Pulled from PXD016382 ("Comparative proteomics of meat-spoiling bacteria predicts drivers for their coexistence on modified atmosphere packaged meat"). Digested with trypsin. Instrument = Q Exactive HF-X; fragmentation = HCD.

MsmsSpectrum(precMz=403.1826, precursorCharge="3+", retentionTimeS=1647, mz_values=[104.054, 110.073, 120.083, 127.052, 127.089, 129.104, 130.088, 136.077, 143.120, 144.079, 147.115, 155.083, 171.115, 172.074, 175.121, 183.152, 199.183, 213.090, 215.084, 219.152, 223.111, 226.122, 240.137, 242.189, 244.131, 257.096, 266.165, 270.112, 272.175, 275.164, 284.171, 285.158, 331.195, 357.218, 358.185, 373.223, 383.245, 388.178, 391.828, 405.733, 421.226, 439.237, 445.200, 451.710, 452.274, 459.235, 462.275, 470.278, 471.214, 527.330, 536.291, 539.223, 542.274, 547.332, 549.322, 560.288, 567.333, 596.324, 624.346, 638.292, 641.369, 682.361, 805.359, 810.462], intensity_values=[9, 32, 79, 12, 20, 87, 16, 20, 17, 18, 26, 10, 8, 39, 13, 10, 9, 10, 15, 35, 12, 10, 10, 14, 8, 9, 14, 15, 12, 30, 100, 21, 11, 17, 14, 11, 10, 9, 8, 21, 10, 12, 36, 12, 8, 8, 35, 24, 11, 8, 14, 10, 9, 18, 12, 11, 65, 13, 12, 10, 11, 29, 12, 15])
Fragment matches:
104.054,imm(M)
110.073,imm(H)
120.083,imm(F)
129.104,y1-H2O
130.088,y1-NH3
144.079,a2
147.115,y1
172.074,b2
388.178,y7^2
445.200,y9^2
638.292,y6
Top candidate: NGFGGHAMDSSK (prob. 0.90)
Molecular formula: C49H74N16O18S
Theoretical neutral mass: 1206.5088 Da
Mass error: +14.2 ppm
Share of listed intensity explained: 29%
Backbone bonds with an ion: 5 of 11
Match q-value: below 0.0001
Taxon: Leuconostoc gelidum
Observed mass: 1206.526 Da
Probable co-eluting peptide: NGIIKDPSVHK (3+), giving b3 285.158, y3 383.245, y4 470.278, y5 567.333, b6 641.369, y6 682.361, y7 810.462